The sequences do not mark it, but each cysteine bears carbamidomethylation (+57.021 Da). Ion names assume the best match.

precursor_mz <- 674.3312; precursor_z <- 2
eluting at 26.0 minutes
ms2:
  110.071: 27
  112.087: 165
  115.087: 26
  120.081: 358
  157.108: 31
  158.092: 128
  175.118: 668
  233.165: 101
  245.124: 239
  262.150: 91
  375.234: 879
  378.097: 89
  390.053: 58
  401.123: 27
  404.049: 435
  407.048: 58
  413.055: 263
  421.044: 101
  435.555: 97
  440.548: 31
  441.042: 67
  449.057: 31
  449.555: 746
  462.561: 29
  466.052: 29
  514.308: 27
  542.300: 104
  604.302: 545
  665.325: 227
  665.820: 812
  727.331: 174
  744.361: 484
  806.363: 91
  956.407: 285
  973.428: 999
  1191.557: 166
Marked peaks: 112.087 imm. R-NH3; 157.108 y1-H2O; 158.092 y1-NH3; 175.118 y1; 245.124 y2-NH3; 262.150 y2; 375.234 y3; 514.308 a5; 542.300 b5; 604.302 y5; 665.325 precursor-H2O++; 665.820 precursor-NH3++; 727.331 b7-NH3; 744.361 b7; 806.363 y7; 956.407 b9-NH3; 973.428 b9; 1191.557 y11
Candidate peptides:
1. RGSQLSDNDISR	almost certain
Calculated monoisotopic mass: 1346.6539 Da
Precursor mass error: -4.5 ppm
Backbone bonds with an ion: 6 of 11
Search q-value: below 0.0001
Neutral mass: 1346.648 Da
Order taken from the database: G2-L5, S6-D7, N8-D9

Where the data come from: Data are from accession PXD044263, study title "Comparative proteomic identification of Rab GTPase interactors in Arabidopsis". Sampled organism(s): Arabidopsis thaliana. The sample: strain: Col-0; material: roots; treatment: naphthyl acetic acid; dose: 5 µM; time: 3 days after treatment (17 days growth); medium: 0.3x Murashige and Skoog, 1% sucrose, liquid; extract: anti-GFP co-immunoprecipitation of crosslinked microsomes. Proteins were cut into peptides with trypsin. Instrument: Q Exactive.